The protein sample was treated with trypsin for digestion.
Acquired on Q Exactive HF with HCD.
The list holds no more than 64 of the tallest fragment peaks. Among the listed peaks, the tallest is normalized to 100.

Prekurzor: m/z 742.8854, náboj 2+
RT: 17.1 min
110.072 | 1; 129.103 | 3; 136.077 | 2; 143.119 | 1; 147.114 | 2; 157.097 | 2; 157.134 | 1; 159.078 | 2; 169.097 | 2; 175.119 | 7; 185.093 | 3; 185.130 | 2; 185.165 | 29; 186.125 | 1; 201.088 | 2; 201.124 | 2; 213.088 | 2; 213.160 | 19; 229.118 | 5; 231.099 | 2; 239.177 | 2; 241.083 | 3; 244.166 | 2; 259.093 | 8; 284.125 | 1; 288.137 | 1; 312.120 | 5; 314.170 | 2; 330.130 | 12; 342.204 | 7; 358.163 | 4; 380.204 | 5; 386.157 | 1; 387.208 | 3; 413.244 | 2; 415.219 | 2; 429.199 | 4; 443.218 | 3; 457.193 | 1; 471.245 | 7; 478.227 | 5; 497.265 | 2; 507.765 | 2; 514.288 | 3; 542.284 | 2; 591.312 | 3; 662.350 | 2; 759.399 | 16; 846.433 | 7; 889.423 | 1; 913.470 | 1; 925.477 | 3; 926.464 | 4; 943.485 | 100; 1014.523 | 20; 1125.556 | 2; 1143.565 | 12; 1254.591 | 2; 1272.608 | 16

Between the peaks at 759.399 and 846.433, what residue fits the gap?
Between the peaks lies a gap of 87.034, matching serine (S), for which the residue mass is 87.032.

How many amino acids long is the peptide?
It has 14 residues.

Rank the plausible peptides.
LVEEAPSPALSSER
How sure: 99%

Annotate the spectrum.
{"y(9)": 943.49, "a(2)": 185.17, "y(10)": 1014.52, "b(2)": 213.16, "y(12)": 1272.61, "y(7)": 759.40, "y(11)": 1143.57, "int. EEA": 330.13, "int. EE": 259.09, "b(3)": 342.20, "b(4)": 471.25, "y(1)": 175.12, "y(8)": 846.43, "int. VE": 229.12, "int. EEA-H2O": 312.12, "y(7)²⁺": 380.20, "y(4)": 478.23, "int. VEEA": 429.20, "int. VEE": 358.16, "y(9)-NH3": 926.46, "int. EE-H2O": 241.08, "a(5)": 514.29, "int. PS": 185.09, "y(9)-H2O": 925.48, "y(5)": 591.31, "y(12)-H2O": 1254.59, "b(5)": 542.28, "int. EA": 201.09, "int. LS": 201.12, "y(11)-H2O": 1125.56, "y(10)²⁺": 507.77, "int. PS-CO": 157.10, "int. AL": 185.13, "int. AP": 169.10, "int. EE-CO": 231.10, "y(6)": 662.35, "int. AL-CO": 157.13}

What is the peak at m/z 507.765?
The peak at m/z 507.765 is the ion y(10)²⁺, which here means the last 10 residues (APSPALSSER), charge 2+.

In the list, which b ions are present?
b2, b3, b4 and b5.

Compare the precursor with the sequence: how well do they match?
Calc. m/z 742.8832, error +3.0 ppm.